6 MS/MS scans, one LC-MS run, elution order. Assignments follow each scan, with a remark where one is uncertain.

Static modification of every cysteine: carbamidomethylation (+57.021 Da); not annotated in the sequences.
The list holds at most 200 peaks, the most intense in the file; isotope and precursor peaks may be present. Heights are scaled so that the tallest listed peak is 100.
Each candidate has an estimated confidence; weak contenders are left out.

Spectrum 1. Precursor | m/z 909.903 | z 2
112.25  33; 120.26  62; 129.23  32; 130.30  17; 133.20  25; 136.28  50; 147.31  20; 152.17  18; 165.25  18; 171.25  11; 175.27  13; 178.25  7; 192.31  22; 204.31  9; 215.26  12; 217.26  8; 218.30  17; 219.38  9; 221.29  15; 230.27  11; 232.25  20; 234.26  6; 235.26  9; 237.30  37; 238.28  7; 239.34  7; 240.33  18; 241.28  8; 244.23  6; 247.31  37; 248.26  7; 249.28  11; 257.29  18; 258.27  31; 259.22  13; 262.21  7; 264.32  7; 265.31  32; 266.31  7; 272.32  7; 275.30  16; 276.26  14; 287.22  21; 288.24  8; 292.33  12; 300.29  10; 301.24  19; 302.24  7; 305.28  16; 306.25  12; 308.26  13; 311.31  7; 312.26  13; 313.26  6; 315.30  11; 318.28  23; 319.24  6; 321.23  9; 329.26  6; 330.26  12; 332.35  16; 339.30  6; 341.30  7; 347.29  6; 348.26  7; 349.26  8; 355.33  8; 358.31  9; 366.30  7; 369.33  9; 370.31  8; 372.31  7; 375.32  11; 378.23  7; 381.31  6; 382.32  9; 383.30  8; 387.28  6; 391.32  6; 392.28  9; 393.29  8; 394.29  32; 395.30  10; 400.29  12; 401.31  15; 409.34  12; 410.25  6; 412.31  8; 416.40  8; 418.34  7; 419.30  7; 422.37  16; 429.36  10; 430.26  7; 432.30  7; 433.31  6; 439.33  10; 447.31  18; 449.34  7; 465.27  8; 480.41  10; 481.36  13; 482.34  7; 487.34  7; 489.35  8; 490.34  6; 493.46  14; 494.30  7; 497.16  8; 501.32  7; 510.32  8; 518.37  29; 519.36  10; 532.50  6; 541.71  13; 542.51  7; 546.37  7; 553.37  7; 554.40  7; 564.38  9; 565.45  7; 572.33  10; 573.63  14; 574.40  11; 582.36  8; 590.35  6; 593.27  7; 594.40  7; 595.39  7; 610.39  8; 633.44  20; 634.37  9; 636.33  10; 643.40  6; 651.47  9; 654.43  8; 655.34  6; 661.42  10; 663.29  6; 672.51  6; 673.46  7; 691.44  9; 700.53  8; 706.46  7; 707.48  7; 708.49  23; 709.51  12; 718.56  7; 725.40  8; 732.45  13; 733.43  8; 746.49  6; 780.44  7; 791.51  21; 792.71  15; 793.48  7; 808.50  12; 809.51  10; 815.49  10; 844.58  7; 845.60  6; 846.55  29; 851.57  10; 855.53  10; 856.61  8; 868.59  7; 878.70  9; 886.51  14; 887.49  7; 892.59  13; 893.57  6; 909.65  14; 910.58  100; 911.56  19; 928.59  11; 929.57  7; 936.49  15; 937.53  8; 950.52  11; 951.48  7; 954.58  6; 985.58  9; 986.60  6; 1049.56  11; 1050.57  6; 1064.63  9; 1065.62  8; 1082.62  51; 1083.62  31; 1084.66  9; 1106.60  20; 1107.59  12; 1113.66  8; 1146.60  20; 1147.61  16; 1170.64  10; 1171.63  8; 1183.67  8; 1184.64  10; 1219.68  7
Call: YTFCTPGHM[Oxidation]GGTAFQK
Estimated probability: 99%
Identified fragments: {"147.31": "y1", "275.30": "y2", "422.37": "y3", "493.46": "y4", "594.40": "y5", "651.47": "y6", "708.49": "y7", "855.53": "y8", "1049.56": "y10", "1146.60": "y11", "265.31": "b2", "412.31": "b3", "572.33": "b4", "673.46": "b5", "129.23": "y1-H2O", "247.31": "b2-H2O", "394.29": "b3-H2O", "237.30": "a2", "120.26": "Imm-F", "395.30": "b3-H2O isotope", "709.51": "y7 isotope", "1050.57": "y10 isotope", "1147.61": "y11 isotope"}

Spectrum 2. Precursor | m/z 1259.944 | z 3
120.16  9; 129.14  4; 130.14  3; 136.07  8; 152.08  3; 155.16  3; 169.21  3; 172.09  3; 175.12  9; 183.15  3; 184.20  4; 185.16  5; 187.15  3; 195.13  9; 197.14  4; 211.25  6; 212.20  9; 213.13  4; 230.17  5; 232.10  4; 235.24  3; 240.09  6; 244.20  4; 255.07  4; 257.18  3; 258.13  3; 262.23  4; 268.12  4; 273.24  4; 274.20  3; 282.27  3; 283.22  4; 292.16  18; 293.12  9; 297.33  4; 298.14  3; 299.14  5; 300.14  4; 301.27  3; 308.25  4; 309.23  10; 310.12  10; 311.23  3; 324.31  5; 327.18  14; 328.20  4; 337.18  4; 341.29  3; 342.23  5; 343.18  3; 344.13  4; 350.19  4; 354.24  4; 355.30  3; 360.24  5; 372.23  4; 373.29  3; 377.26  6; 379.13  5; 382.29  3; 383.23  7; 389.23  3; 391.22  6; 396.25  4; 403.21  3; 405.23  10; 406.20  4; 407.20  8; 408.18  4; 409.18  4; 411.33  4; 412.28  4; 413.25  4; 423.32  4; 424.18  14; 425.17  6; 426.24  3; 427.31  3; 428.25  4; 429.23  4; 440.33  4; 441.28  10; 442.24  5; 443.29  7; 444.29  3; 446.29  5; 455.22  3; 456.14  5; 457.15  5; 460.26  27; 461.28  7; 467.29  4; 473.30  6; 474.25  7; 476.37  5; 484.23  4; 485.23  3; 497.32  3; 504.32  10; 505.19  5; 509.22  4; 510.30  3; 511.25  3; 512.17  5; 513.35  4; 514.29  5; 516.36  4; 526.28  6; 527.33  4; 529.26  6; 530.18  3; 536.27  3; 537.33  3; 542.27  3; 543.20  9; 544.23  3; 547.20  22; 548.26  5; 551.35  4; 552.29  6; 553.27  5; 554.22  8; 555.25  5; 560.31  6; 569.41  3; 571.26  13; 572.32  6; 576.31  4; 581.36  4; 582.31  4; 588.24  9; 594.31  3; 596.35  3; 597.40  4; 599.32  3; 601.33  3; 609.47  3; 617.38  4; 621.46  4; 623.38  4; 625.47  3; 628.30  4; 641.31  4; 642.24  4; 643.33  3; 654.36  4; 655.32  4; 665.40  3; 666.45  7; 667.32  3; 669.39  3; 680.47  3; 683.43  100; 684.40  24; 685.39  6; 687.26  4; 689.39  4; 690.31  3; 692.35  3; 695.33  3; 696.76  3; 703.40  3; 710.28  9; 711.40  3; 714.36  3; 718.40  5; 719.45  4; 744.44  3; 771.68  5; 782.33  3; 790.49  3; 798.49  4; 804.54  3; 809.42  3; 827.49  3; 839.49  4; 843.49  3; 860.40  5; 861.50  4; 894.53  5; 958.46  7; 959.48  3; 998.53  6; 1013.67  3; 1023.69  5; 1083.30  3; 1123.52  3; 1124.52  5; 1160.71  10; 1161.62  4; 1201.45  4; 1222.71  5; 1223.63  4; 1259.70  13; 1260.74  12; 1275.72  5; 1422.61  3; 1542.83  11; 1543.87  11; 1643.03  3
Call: NPDNFFAENEQAAFHPGHIVPGLDFTNDPLLQGR
Estimated probability: 90%
Identified fragments: {"175.12": "y1", "232.10": "y2", "360.24": "y3", "473.30": "y4", "683.43": "y6", "798.49": "y7", "1013.67": "y9", "1160.71": "y10", "1275.72": "y11", "1542.83": "y14", "212.20": "b2", "327.18": "b3", "441.28": "b4", "588.24": "b5", "195.13": "b2-NH3", "309.23": "b3-H2O", "424.18": "b4-NH3", "571.26": "b5-NH3", "299.14": "a3", "120.16": "Imm-F", "572.32": "b5-NH3 isotope", "684.40": "y6 isotope", "1161.62": "y10 isotope", "1543.87": "y14 isotope"}

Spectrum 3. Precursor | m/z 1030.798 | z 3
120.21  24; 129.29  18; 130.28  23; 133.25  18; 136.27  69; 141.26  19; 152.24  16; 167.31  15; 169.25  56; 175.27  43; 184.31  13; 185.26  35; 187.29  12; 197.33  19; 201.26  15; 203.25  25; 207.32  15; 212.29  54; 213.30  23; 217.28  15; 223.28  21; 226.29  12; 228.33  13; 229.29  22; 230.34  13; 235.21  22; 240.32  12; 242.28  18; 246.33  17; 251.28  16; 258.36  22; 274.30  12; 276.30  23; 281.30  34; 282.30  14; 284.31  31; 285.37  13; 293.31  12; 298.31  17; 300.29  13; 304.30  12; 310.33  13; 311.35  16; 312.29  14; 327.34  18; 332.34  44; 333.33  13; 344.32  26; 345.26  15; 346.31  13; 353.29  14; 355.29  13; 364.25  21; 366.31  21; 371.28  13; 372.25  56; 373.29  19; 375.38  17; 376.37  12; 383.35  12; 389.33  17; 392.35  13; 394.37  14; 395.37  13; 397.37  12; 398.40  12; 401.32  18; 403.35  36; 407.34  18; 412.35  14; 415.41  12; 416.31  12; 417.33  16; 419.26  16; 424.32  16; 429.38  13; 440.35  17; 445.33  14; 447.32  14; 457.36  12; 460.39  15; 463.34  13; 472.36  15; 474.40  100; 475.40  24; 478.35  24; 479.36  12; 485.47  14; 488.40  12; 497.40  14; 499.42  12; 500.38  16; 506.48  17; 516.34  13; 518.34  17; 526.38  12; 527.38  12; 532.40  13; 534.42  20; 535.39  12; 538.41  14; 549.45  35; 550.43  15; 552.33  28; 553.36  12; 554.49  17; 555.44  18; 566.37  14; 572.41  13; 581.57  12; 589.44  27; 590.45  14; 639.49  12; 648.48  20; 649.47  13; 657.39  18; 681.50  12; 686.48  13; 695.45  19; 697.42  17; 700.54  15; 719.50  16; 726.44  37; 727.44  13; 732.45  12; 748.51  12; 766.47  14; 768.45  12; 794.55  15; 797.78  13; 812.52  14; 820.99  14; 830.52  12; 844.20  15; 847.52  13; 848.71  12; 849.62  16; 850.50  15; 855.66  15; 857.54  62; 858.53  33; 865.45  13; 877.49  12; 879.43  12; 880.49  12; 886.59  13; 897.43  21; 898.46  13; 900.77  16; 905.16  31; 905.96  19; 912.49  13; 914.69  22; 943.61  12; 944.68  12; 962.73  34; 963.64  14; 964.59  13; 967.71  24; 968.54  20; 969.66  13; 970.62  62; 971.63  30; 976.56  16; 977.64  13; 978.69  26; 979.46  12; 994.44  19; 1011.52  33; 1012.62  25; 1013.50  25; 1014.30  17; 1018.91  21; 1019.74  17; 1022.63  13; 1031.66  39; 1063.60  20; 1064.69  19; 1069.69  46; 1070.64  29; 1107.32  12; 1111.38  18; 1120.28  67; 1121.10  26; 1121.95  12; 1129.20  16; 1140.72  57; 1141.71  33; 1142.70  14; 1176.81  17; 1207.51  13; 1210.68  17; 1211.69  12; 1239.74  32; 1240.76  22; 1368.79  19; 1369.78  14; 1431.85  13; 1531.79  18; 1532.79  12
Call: MGTM[Oxidation]DPTFNPVITDDSAAFSEQAVAAMEK
Estimated probability: 60%
Not ruled out: M[Oxidation]GTMDPTFNPVITDDSAAFSEQAVAAMEK, 30%
Same sequence; the site is what is uncertain.
Identified fragments for the leading candidate: {"276.30": "y2", "407.34": "y3", "478.35": "y4", "549.45": "y5", "648.48": "y6", "719.50": "y7", "847.52": "y8", "976.56": "y9", "1063.60": "y10", "1210.68": "y11", "897.43": "b8", "1011.52": "b9", "1207.51": "b11", "905.16": "b17^2", "120.21": "Imm-F", "550.43": "y5 isotope", "898.46": "b8 isotope", "977.64": "y9 isotope", "1012.62": "b9 isotope", "1211.69": "y11 isotope"}

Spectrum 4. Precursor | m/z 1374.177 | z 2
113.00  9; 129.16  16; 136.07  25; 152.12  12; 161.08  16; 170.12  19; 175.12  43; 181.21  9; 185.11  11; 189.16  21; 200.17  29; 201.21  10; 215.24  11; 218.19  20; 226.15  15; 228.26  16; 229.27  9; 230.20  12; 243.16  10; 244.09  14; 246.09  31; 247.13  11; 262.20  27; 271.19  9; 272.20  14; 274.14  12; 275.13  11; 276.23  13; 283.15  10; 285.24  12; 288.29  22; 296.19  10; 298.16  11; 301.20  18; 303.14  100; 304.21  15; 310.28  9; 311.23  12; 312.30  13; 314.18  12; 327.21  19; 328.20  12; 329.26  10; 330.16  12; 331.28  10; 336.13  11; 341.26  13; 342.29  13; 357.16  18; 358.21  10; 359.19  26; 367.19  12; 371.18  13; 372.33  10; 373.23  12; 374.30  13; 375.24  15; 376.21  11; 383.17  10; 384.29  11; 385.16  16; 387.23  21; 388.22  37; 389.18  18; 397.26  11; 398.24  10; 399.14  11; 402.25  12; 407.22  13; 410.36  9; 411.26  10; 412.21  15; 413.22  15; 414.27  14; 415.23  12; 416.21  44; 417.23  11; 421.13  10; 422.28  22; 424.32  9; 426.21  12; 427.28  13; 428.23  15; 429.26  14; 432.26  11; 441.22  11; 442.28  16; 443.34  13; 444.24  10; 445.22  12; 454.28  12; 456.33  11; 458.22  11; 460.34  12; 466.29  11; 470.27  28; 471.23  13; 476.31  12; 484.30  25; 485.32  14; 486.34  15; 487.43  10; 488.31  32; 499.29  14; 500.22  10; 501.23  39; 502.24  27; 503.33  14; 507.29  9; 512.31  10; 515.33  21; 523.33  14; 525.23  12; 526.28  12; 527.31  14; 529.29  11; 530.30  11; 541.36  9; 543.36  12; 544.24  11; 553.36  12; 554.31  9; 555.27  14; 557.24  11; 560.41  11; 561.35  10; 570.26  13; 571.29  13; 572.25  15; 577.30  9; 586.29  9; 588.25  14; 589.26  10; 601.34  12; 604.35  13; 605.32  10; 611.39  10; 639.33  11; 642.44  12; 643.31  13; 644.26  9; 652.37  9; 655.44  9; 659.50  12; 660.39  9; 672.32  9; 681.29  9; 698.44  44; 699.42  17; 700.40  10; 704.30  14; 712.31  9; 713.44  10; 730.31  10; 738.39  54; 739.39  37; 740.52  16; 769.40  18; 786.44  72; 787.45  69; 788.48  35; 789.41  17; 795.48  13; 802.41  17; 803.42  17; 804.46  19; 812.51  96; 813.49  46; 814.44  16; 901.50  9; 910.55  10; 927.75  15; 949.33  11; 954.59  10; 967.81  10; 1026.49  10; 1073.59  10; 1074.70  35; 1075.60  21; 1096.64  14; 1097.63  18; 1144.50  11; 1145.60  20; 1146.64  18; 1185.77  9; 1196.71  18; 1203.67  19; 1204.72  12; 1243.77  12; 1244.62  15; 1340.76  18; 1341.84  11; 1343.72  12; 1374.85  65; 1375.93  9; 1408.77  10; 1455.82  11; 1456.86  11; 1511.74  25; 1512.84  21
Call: GMNLVGYDAMAIGNHEFDNPLTVLR
Estimated probability: 90%
Identified fragments: {"175.12": "y1", "288.29": "y2", "387.23": "y3", "488.31": "y4", "601.34": "y5", "698.44": "y6", "812.51": "y7", "1074.70": "y9", "1203.67": "y10", "1340.76": "y11", "1511.74": "y13", "189.16": "b2", "303.14": "b3", "416.21": "b4", "515.33": "b5", "572.25": "b6", "271.19": "y2-NH3", "470.27": "y4-H2O", "795.48": "y7-NH3", "910.55": "y8-NH3", "399.14": "b4-NH3", "555.27": "b6-NH3", "161.08": "a2", "388.22": "a4", "136.07": "Imm-Y", "417.23": "b4 isotope", "699.42": "y6 isotope", "813.49": "y7 isotope", "1075.60": "y9 isotope", "1204.72": "y10 isotope", "1341.84": "y11 isotope", "1512.84": "y13 isotope"}

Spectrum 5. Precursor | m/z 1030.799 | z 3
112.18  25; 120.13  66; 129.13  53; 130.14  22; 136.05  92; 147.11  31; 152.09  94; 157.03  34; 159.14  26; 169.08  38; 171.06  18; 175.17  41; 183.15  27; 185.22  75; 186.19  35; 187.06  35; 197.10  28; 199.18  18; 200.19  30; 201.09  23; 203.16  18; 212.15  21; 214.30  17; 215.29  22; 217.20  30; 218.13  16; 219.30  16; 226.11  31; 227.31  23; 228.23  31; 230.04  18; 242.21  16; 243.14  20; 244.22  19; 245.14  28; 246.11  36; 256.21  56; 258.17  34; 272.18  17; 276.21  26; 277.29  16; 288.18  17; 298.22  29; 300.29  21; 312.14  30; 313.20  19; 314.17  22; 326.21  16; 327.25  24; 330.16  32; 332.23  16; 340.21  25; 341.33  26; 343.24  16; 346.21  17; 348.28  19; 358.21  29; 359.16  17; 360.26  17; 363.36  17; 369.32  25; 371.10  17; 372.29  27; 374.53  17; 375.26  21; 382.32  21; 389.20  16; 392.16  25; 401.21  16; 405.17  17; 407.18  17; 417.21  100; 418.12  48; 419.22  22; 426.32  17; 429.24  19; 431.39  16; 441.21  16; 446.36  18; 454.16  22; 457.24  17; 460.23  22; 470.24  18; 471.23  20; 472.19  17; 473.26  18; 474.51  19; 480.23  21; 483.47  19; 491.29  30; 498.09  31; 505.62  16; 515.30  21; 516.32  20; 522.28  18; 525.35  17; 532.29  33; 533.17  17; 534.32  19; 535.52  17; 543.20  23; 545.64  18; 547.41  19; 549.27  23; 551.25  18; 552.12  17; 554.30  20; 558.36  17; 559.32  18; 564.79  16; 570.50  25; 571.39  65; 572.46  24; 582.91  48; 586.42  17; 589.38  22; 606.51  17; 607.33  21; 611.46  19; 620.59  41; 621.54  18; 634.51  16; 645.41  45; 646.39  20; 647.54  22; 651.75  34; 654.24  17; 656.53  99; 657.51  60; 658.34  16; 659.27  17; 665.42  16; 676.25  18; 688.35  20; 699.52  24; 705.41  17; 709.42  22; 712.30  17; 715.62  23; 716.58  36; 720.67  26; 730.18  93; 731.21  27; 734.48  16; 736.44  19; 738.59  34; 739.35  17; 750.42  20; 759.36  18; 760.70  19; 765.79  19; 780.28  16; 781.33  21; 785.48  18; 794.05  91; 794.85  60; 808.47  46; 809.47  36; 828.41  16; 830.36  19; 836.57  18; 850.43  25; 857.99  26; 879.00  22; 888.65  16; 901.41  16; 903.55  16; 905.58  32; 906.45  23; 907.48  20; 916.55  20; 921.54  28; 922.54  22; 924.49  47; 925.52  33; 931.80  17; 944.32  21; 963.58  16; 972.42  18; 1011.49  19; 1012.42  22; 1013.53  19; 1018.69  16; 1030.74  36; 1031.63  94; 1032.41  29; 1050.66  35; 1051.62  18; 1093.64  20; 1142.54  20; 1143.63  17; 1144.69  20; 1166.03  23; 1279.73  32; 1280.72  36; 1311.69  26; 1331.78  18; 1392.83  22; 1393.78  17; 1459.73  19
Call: ADASYSNTPGTVCAVMTADCLPVLFCNR
Estimated probability: 90%
Identified fragments: {"175.17": "y1", "808.47": "y6", "905.58": "y7", "1018.69": "y8", "258.17": "b3", "1093.64": "b21^2", "157.03": "y1-H2O", "169.08": "b2-H2O", "709.42": "y5 or b7", "120.13": "Imm-F", "136.05": "Imm-Y", "906.45": "y7 isotope"}

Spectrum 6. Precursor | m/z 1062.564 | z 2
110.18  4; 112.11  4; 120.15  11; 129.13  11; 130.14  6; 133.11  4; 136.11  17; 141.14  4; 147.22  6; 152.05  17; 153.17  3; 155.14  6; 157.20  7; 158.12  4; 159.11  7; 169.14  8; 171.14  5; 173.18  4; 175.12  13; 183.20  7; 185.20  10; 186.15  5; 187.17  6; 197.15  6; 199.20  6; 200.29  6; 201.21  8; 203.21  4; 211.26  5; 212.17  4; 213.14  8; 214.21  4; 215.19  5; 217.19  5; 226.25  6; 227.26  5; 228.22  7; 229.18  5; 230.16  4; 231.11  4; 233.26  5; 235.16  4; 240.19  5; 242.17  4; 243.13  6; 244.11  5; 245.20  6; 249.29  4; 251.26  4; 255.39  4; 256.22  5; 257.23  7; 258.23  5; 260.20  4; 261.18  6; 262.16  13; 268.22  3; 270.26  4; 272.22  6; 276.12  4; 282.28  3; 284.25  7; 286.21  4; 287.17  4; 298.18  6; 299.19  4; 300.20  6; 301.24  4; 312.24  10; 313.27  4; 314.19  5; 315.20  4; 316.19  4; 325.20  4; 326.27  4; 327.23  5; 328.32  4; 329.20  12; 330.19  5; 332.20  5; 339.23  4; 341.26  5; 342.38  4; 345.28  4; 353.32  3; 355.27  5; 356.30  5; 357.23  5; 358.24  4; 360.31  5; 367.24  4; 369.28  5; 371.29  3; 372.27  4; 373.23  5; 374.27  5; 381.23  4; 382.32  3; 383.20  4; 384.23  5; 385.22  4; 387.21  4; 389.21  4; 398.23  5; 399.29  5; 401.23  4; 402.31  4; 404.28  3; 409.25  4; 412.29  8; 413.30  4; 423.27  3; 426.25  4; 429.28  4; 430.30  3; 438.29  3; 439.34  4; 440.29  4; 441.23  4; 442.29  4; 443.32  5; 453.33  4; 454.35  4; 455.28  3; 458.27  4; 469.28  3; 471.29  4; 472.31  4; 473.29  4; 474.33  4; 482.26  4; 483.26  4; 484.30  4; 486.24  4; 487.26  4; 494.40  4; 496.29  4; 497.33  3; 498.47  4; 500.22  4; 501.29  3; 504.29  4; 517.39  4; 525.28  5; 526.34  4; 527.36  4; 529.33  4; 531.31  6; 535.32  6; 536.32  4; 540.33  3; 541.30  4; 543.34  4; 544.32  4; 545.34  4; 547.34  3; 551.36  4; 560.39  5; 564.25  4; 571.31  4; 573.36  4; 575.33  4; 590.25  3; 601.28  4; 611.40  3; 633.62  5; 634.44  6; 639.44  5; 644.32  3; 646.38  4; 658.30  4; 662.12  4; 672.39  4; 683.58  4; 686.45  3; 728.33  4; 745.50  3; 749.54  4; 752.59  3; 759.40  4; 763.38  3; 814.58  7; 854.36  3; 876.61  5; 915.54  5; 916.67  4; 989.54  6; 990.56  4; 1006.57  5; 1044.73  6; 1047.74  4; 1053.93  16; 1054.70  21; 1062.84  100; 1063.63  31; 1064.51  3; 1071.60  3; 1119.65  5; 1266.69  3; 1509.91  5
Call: RGDNFISSELFVLAALESR
Estimated probability: 90%
Identified fragments: {"175.12": "y1", "262.16": "y2", "504.29": "y4", "575.33": "y5", "646.38": "y6", "759.40": "y7", "329.20": "b3", "443.32": "b4", "590.25": "b5", "1006.57": "b9", "1119.65": "b10", "1266.69": "b11", "157.20": "y1-H2O", "197.15": "b2-NH3", "312.24": "b3-NH3", "426.25": "b4-NH3", "129.13": "a1", "1053.93": "precursor-H2O^2", "120.15": "Imm-F"}

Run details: Material from Escherichia coli was analysed. Proteins were cut into peptides with trypsin. Run on Orbitrap Fusion Lumos, fragmented with HCD. Fragment m/z values are accurate only to about 0.5.